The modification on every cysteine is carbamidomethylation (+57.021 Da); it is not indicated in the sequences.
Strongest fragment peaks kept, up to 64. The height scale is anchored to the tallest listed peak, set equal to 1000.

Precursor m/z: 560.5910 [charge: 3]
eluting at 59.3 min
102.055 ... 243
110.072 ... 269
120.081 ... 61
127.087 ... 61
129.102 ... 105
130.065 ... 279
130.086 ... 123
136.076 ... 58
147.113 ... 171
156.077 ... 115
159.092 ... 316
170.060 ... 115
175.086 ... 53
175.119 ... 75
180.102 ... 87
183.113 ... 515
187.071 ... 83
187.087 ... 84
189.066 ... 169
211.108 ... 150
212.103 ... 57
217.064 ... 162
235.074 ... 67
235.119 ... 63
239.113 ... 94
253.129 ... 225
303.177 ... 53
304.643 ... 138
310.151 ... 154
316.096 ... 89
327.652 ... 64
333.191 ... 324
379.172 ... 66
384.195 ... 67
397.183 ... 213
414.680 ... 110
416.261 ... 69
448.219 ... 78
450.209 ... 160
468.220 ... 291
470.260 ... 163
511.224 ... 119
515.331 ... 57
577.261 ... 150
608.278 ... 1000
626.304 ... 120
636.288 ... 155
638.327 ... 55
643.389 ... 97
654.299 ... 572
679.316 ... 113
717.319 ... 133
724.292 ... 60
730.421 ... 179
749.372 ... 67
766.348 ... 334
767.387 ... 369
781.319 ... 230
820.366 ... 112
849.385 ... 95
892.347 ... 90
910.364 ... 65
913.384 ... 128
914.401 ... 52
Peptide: HTASAWLM(+15.99)SAPNSGPH - 99%
Modified residues: oxidation on M8
Error: -0.6 ppm
Intensity explained: 55%
Bond coverage: 12 of 15
From protein: N-acetylmuramoyl-L-alanine amidase (PGLYRP2, Q96PD5)
Location: 48-63
Species: Homo sapiens
Neutral mass: 1678.751 Da
Assignments:
156.077  y1 +H
253.129  y2 +P
511.224  y5 +NSG
608.278  y6 +P
304.643  y6(2+)
679.316  y7 +A
766.348  y8 +S
913.384  y9 +M(+15.99)
239.113  b2 +HT
310.151  b3 +A
397.183  b4 +S
468.220  b5 +A
654.299  b6 +W
327.652  b6(2+)
767.387  b7 +L
384.195  b7(2+)
235.119  y2-H2O
849.385  y9-CH4SO
379.172  b4-H2O
450.209  b5-H2O
636.288  b6-H2O
749.372  b7-H2O
626.304  a6
212.103  internal-PN
217.064  internal-M(+15.99)S-H2O
235.074  internal-M(+15.99)S
110.072  immonium H
159.092  immonium W

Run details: Sample: Homo sapiens. The sample: extract: depleted plasma, basic reversed-phase peptide fraction; fraction: 2. Acquired with HCD fragmentation.